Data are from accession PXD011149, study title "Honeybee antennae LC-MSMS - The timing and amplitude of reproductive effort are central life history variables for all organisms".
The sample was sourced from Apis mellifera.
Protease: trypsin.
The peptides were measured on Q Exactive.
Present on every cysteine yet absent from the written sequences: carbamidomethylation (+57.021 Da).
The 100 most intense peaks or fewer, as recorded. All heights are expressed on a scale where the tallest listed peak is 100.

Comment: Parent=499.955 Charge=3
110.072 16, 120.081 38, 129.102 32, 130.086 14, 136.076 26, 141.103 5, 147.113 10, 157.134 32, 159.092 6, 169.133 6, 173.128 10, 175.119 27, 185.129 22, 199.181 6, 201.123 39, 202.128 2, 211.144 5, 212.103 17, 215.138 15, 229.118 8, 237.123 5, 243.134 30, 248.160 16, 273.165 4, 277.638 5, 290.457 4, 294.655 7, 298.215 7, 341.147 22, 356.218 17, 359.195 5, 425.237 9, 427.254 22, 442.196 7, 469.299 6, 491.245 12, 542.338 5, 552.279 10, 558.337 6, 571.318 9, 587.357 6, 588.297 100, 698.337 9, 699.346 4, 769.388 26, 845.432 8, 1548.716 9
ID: ALIEILGSLPNETK, high, 99%
Chemical formula: C67H116N16O22
Monoisotopic mass: 1496.8450 Da
Explained intensity: 49%
Bond coverage: 8 of 13
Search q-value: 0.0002
Fragment matches: 129.102 [y1-H2O], 130.086 [y1-NH3], 147.113 [y1], 157.134 [a2], 185.129 [b2], 237.123 [y4-H2O++], 248.160 [y2], 294.655 [y5++], 298.215 [b3], 341.147 [internal PNE], 356.218 [internal LIE], 359.195 [y3-H2O], 427.254 [b4], 442.196 [internal PNET], 469.299 [internal LIEI], 491.245 [y4], 588.297 [y5], 845.432 [y8]